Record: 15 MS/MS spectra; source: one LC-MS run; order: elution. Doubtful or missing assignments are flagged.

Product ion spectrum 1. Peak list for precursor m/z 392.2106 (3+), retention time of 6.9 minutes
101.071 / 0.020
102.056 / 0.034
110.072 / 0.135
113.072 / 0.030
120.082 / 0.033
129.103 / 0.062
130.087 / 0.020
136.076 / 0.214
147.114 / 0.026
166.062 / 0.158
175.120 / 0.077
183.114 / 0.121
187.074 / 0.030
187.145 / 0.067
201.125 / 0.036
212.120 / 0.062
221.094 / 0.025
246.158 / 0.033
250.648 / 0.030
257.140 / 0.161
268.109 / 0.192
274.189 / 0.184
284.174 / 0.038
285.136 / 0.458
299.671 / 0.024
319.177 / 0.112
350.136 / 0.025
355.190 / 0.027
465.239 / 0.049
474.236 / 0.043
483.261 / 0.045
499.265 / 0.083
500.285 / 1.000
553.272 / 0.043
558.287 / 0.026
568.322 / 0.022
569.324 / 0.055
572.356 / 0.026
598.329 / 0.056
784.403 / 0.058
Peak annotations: no ion series assigned
Proposed peptide: unidentified
Precursor neutral mass: 1173.610 Da

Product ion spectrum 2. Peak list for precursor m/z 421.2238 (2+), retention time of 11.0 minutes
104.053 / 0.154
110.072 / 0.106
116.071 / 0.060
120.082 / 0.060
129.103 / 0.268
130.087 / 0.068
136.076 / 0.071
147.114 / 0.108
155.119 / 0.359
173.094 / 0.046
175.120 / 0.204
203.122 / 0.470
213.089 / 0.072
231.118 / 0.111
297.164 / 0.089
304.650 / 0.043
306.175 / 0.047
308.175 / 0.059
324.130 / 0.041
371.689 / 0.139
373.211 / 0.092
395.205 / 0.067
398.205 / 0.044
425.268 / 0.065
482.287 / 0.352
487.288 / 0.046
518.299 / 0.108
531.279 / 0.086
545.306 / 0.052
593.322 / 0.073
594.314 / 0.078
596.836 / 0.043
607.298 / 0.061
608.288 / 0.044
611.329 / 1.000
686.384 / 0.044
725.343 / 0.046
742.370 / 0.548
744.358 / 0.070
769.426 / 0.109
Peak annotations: no ion series assigned
Proposed peptide: no confident match
Precursor neutral mass: 840.433 Da

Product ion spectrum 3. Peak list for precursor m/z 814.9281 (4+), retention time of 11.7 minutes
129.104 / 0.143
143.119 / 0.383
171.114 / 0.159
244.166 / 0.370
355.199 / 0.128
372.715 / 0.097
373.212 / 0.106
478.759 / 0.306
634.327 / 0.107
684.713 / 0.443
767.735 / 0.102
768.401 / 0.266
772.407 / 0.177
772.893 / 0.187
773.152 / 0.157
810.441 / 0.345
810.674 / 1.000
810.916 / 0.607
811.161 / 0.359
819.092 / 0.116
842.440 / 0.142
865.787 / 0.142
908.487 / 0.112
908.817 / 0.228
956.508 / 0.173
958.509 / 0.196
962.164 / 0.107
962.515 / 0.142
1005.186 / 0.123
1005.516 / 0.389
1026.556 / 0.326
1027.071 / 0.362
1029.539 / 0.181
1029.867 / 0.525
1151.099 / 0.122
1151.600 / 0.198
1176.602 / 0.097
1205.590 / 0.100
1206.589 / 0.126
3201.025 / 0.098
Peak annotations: no ion series assigned
Proposed peptide: not identified
Precursor neutral mass: 3255.683 Da

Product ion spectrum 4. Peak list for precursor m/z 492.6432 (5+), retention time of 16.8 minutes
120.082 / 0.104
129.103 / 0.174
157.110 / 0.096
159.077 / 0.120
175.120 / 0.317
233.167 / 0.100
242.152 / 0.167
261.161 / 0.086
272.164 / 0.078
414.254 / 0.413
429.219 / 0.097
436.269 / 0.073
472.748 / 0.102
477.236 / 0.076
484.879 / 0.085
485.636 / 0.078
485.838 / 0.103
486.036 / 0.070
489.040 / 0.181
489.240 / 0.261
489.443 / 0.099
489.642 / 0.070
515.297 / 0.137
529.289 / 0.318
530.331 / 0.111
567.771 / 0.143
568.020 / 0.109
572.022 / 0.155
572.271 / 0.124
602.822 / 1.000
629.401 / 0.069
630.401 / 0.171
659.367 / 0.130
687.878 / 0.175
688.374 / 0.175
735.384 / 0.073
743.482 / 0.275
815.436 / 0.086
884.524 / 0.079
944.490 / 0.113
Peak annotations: no ion series assigned
Proposed peptide: no peptide assigned
Precursor neutral mass: 2458.180 Da

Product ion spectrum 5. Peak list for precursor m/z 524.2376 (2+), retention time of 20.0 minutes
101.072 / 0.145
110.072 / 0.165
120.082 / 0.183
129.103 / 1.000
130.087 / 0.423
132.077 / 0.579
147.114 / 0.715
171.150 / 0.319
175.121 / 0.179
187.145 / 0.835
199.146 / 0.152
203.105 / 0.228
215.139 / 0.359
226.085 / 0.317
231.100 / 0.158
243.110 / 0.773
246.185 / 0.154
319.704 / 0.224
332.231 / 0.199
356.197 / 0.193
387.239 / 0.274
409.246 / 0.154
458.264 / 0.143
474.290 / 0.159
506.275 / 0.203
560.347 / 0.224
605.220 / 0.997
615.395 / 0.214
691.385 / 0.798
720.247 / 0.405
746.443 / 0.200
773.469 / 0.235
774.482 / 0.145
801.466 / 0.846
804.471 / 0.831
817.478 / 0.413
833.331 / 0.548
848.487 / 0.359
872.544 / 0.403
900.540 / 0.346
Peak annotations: no ion series assigned
Proposed peptide: no reliable match
Precursor neutral mass: 1046.461 Da

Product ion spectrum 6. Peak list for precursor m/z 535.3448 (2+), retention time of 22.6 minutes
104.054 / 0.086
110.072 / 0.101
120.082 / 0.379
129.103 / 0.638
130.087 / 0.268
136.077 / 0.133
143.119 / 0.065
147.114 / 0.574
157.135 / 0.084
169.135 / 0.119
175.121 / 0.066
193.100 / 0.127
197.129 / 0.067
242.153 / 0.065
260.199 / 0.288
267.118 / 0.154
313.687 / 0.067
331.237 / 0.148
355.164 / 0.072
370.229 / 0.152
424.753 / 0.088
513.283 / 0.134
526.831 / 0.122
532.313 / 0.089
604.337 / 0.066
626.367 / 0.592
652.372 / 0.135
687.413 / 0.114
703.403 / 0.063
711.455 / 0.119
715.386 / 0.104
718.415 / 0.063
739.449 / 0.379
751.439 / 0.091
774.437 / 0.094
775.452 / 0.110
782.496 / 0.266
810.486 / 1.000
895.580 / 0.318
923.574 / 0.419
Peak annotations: 129.103 (y(1)-H2O) | 130.087 (y(1)-NH3) | 147.114 (y(1)) | 260.199 (y(2)) | 313.687 (b(5)²⁺) | 331.237 (y(3)) | 370.229 (b(6)²⁺) | 513.283 (b(4)) | 526.831 (precursor-NH3²⁺) | 626.367 (b(5)) | 711.455 (a(6)) | 739.449 (b(6)) | 782.496 (a(7)) | 810.486 (b(7)) | 895.580 (a(8)) | 923.574 (b(8))
Proposed peptide: RIENLLALK
Confidence in the match: 85%
Modified residues: none
Intensity explained: 68%
Protein match: Homeodomain-like (DEACI_0869, A0A8S0XVC5)
Precursor neutral mass: 1068.675 Da
Order not fixed by the main ion series: R1-N4

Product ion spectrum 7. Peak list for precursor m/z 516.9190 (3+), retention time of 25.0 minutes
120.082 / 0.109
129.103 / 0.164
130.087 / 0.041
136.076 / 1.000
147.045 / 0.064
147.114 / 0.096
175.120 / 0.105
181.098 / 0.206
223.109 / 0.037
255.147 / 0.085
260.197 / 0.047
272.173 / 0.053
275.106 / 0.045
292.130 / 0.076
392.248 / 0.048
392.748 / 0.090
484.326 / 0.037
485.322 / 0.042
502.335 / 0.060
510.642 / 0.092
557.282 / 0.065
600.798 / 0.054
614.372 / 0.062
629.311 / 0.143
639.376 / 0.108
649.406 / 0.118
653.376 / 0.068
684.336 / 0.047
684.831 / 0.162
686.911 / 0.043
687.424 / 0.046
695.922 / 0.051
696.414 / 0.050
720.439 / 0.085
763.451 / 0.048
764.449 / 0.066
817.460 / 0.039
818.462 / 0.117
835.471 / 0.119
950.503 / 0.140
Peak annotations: no ion series assigned
Proposed peptide: none found
Precursor neutral mass: 1547.735 Da

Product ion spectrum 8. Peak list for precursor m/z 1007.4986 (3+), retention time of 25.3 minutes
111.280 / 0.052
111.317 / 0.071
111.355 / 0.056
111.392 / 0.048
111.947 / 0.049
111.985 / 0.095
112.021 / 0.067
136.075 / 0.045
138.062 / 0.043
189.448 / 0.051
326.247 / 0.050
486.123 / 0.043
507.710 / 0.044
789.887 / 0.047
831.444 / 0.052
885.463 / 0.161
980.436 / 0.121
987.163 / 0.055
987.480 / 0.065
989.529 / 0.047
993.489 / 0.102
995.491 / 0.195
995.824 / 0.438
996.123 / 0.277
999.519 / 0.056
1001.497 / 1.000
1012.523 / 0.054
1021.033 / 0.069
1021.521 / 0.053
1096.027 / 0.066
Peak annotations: 136.075 (Y immonium) | 831.444 (y(8)) | 885.463 (y(17)²⁺) | 980.436 (b(7)) | 1001.497 (precursor-H2O³⁺) | 1012.523 (y(19)-NH3²⁺) | 1021.033 (y(19)²⁺)
Proposed peptide: MERYWVDRDGLRPLTGEDSLPTGNSR
Confidence in the match: 60%
Precursor neutral mass: 3019.474 Da

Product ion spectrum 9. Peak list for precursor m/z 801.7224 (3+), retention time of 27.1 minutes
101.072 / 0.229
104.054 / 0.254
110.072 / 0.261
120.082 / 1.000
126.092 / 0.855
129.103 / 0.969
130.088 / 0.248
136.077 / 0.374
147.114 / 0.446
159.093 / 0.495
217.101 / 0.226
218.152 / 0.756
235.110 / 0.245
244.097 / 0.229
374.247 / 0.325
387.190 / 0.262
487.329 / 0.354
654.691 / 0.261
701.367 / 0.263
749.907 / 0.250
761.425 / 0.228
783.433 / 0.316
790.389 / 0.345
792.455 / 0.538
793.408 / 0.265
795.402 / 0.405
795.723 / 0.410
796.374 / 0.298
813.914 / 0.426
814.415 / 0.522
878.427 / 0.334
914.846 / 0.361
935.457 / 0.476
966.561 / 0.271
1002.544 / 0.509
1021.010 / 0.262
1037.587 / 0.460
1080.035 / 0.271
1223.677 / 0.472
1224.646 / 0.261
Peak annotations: 101.072 (Q immonium) | 104.054 (M immonium) | 110.072 (H immonium) | 120.082 (F immonium) | 126.092 (K(ac)-NH3 immonium) | 129.103 (y(1)-H2O) | 130.088 (y(1)-NH3) | 147.114 (y(1)) | 159.093 (W immonium) | 217.101 (b(2)-H2O) | 218.152 (y(2)) | 235.110 (b(2)) | 244.097 (internal NE) | 374.247 (y(4)) | 387.190 (internal SEK[+42.0106]) | 487.329 (y(5)) | 795.723 (precursor-H2O³⁺) | 813.914 (y(15)²⁺) | 814.415 (y(15)²⁺ isotope) | 935.457 (y(17)²⁺) | 1037.587 (y(10))
Proposed peptide: FSEK[+42.0106]NESGMQWADQHVIGVAK
Confidence in the match: 99%
Modified residues: acetylation on K4
Intensity explained: 60%
Protein match: Ferritin- like diiron domain protein (DEACI_0288, A0A8S0WDX7)
Precursor neutral mass: 2402.145 Da
Order not fixed by the main ion series: F1-S2, E3-K4, N5-E6, S7-W11, A12-V16, G18-V19

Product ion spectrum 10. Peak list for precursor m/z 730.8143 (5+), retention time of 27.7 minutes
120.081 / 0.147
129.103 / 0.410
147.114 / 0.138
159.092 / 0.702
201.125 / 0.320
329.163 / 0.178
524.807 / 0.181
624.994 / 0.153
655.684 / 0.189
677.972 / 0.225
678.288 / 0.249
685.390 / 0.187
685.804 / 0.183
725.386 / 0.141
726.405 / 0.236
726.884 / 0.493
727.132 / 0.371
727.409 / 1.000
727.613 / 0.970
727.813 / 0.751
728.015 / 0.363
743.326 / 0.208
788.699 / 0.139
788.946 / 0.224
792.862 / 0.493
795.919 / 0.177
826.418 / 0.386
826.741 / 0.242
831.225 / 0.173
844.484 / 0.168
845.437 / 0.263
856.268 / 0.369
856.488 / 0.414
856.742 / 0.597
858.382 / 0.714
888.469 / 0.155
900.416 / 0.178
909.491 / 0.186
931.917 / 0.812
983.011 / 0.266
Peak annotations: no ion series assigned
Proposed peptide: no reliable match
Precursor neutral mass: 3649.035 Da

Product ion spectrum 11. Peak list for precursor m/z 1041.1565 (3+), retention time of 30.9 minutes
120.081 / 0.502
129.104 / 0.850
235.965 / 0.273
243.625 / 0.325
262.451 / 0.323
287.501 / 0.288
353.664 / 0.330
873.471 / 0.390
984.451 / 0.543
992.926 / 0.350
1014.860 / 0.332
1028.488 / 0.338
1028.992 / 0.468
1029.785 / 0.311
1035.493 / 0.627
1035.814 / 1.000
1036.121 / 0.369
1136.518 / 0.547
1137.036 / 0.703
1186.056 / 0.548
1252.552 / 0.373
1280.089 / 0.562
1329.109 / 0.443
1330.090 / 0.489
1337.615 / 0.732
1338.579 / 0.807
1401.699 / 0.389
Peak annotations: no ion series assigned
Proposed peptide: no peptide assigned
Precursor neutral mass: 3120.448 Da

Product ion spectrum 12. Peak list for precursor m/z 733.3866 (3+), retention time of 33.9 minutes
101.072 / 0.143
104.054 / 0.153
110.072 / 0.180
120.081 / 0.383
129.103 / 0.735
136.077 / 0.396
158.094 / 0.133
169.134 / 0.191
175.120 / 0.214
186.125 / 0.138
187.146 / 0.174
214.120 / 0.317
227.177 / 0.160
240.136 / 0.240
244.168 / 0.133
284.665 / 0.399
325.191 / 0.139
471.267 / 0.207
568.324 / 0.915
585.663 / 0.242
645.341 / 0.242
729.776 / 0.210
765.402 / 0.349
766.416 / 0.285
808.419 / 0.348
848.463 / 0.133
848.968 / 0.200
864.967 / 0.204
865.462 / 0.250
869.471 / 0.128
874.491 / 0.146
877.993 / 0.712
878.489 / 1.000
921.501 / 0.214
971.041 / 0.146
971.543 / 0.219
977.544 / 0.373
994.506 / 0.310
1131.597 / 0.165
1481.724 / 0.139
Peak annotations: no ion series assigned
Proposed peptide: none found
Precursor neutral mass: 2197.138 Da

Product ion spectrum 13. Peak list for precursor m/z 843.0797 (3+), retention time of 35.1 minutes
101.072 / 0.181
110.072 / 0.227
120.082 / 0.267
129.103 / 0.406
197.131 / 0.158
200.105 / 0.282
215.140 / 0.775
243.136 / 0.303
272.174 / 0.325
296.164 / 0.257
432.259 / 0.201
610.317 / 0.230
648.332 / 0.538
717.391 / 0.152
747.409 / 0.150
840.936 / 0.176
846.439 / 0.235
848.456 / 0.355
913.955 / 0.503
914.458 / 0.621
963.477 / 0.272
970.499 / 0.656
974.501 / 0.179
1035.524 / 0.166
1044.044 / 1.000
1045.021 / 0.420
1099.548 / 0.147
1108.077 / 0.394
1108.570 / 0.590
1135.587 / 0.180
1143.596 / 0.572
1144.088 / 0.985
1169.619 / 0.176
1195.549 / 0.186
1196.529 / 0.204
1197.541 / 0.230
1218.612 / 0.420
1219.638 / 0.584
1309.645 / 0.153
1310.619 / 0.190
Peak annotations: no ion series assigned
Proposed peptide: no confident match
Precursor neutral mass: 2526.217 Da

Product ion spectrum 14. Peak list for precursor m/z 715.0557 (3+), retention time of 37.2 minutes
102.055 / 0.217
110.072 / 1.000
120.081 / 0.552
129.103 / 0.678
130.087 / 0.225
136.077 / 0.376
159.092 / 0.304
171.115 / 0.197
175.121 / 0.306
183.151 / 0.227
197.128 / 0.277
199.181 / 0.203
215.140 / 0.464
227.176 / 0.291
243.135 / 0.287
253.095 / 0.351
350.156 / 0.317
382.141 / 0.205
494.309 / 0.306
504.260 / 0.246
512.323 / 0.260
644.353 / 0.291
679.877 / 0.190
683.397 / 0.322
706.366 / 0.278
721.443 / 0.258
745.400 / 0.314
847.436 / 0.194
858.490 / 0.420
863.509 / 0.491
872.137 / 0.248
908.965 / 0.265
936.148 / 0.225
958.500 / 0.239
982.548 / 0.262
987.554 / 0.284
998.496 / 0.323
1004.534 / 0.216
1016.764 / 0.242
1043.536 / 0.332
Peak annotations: 102.055 (a(1)) | 129.103 (y(1)-H2O) | 130.087 (y(1)-NH3) | 215.140 (a(2)) | 243.135 (b(2)) | 494.309 (b(4)-H2O) | 512.323 (b(4)) | 745.400 (y(7)) | 858.490 (y(8)) | 987.554 (y(9)) | 1043.536 (b(9))
Proposed peptide: EILRPGM[+15.9949]TELELEGLLEGK
Confidence in the match: 75%
Precursor neutral mass: 2142.145 Da

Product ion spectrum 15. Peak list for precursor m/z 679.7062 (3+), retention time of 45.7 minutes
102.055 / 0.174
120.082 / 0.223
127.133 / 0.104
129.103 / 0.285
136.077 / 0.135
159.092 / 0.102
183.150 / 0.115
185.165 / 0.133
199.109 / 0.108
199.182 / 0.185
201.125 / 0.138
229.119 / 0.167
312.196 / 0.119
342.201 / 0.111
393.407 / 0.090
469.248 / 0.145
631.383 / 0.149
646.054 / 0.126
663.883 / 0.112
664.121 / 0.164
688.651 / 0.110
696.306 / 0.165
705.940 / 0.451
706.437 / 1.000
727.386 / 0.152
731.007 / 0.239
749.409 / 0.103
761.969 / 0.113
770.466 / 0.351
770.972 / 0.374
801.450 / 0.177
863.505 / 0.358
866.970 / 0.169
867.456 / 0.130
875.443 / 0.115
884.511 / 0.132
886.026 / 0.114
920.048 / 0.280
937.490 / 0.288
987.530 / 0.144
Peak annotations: 102.055 (E immonium) | 120.082 (F immonium) | 129.103 (y(1)-H2O) | 469.248 (y(7)²⁺) | 727.386 (b(7)) | 937.490 (y(7)) | 987.530 (b(9))
Proposed peptide: RAEDIAAFLIPFFRENK
Confidence in the match: 55%
Precursor neutral mass: 2036.097 Da

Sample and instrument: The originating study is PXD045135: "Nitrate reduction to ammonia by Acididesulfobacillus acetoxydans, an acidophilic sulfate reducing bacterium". This one is from Acididesulfobacillus acetoxydans. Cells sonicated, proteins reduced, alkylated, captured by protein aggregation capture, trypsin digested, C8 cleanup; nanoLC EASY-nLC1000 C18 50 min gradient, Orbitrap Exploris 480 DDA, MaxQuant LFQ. Recorded for this sample: strain: DSM 29876; material: cells; medium: anoxic basal medium with glycerol and yeast extract; time: mid-exponential phase; treatment: nitrate as electron acceptor (20 mM nitrate). Enzyme used for proteolysis: trypsin. The instrument in this experiment was Orbitrap Exploris 480; ions were fragmented by HCD.